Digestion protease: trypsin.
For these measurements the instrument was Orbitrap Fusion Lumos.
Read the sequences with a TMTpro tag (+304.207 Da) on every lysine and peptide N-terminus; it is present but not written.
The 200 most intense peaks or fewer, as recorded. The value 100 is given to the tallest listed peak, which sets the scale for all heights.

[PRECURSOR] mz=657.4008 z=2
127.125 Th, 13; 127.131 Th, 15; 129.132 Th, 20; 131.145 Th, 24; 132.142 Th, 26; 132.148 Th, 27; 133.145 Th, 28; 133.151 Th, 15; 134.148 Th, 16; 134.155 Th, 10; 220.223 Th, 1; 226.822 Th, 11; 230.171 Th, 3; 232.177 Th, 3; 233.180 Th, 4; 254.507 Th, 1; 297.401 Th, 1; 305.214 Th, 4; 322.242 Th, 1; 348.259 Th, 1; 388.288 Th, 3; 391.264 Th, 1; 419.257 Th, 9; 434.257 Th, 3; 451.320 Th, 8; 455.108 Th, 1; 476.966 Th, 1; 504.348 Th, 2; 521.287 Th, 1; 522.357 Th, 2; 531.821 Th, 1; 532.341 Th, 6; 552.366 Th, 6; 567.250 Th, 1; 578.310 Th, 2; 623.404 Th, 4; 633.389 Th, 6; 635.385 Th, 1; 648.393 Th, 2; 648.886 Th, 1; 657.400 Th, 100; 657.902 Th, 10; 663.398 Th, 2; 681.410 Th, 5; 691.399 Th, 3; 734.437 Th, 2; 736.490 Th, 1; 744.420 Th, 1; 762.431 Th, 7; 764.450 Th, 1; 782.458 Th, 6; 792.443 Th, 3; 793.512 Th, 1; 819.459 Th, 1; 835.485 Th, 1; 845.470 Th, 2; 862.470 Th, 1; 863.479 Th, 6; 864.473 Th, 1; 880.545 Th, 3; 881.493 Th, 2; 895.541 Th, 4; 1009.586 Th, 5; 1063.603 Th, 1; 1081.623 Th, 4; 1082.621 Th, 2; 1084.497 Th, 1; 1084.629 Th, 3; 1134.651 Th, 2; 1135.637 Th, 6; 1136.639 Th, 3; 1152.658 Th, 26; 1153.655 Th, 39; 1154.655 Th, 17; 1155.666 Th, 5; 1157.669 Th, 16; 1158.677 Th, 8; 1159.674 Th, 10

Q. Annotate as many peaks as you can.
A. 451.320 is y1 +K; 522.357 is y2 +A; 623.404 is y3 +T; 736.490 is y4 +L; 793.512 is y5 +G; 880.545 is y6 +S; 434.257 is b1 +E; 521.287 is b2 +S; 578.310 is b3 +G; 691.399 is b4 +L; 792.443 is b5 +T; 863.479 is b6 +A; 504.348 is y2-H2O; 845.470 is b6-H2O; 663.398 is a4; 764.450 is a5; 835.485 is a6; 648.393 is precursor-H2O(2+); 648.886 is precursor-NH3(2+); 657.400 is precursor(2+); 305.214 is whole tag; 127.125 is reporter ion; 127.131 is reporter ion; 129.132 is reporter ion; 131.145 is reporter ion; 132.142 is reporter ion; 132.148 is reporter ion; 133.145 is reporter ion; 133.151 is reporter ion; 134.148 is reporter ion; 134.155 is reporter ion; 657.902 is precursor(2+) isotope

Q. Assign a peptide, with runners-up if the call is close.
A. ESGLTAK (confidence 0.99)

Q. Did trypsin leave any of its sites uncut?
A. Zero.

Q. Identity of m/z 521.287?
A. The ion b2 accounts for m/z 521.287: the first 2 residues (ES), charge 1+.

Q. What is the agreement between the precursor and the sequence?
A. Theory gives m/z 657.3997; the error is then +1.7 ppm.